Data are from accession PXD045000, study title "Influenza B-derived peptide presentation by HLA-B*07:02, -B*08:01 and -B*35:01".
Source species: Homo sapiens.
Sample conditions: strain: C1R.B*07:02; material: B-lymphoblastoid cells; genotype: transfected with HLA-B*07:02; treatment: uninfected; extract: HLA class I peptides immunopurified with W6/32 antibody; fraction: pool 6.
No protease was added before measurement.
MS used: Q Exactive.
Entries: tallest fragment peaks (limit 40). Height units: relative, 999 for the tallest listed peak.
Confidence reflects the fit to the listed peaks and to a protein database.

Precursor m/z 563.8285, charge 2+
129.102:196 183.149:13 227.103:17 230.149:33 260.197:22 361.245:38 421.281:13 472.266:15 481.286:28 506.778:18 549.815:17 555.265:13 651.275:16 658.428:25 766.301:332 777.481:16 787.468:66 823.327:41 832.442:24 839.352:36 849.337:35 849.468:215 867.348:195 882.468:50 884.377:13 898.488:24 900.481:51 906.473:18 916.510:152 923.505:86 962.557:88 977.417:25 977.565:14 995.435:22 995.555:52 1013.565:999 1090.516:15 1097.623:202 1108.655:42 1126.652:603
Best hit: IPEEKRLEL 98%
Modified residues: none
Molecular formula: C50H87N13O16
Monoisotopic mass: 1125.6394 Da
Error: +2.7 ppm
Cleavages seen: 5 of 8
Source protein: Aminopeptidase O (AOPEP, Q8N6M6)
Taxon: Homo sapiens
Interpreted peaks:
129.102 196 ?
183.149 13 a2
227.103 17 ?
230.149 33 ?
260.197 22 ?
361.245 38 ?
421.281 13 ?
472.266 15 ?
481.286 28 ?
506.778 18 ?
549.815 17 ?
555.265 13 ?
651.275 16 ?
658.428 25 y5
766.301 332 ?
777.481 16 ?
787.468 66 y6
823.327 41 ?
832.442 24 ?
839.352 36 ?
849.337 35 ?
849.468 215 ?
867.348 195 ?
882.468 50 ?
884.377 13 ?
898.488 24 ?
900.481 51 ?
906.473 18 ?
916.510 152 y7
923.505 86 ?
962.557 88 ?
977.417 25 ?
977.565 14 ?
995.435 22 ?
995.555 52 b8
1013.565 999 y8
1090.516 15 ?
1097.623 202 ?
1108.655 42 ?
1126.652 603 prec